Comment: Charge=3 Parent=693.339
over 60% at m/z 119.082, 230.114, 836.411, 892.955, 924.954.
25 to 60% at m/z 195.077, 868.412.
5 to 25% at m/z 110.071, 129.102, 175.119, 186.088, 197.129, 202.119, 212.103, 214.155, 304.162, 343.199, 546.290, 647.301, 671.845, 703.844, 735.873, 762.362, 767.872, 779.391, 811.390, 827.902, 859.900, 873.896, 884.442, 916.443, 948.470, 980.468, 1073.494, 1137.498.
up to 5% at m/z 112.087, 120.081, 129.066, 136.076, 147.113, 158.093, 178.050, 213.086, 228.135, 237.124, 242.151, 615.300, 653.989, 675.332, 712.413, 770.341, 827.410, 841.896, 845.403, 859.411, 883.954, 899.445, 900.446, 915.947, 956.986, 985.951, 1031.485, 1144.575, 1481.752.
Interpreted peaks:
  175.12 y1 +R
  304.16 y2 +E
  546.29 y4 +LE
  675.33 y5 +E
  762.36 y6 +S
  1137.50 y9 +PMM(+15.99)
  647.30 y10 2+ +R
  703.84 y11 2+ +L
  767.87 y12 2+ +Q
  811.39 y13 2+ +S
  868.41 y14 2+ +N
  924.95 y15 2+ +I
  230.11 b2 +TQ
  343.20 b3 +I
  158.09 y1-NH3
  845.40 y7-CH4SO
  1073.49 y9-CH4SO
  615.30 y10-CH4SO 2+
  671.85 y11-CH4SO 2+
  735.87 y12-CH4SO 2+
  779.39 y13-CH4SO 2+
  836.41 y14-CH4SO 2+
  859.41 y14-H2O 2+
  859.90 y14-NH3 2+
  892.96 y15-CH4SO 2+
  915.95 y15-H2O 2+
  916.44 y15-NH3 2+
  980.47 y16-NH3 2+
  212.10 b2-H2O
  213.09 b2-NH3
  202.12 a2
  214.16 QI-CO internal
  228.14 IN internal
  242.15 QI internal
  112.09 immonium R-NH3
Putative IDs:
#1 TQINSQLRPMM(+15.99)SELEER (more likely than not, 65%)
#2 TQINSQLRPM(+15.99)MSELEER (less likely, 35%)

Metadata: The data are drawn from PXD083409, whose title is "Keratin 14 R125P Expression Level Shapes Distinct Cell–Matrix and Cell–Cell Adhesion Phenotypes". In terms of species, the sample is from Homo sapiens. Experimental condition: material: integrin adhesion complexes from keratinocytes; time: 72 h culture; extract: DTBP-crosslinked integrin adhesion complex isolation, in-gel trypsin digestion. Proteins were cut into peptides with trypsin. The experiment used Q Exactive HF as its mass spectrometer.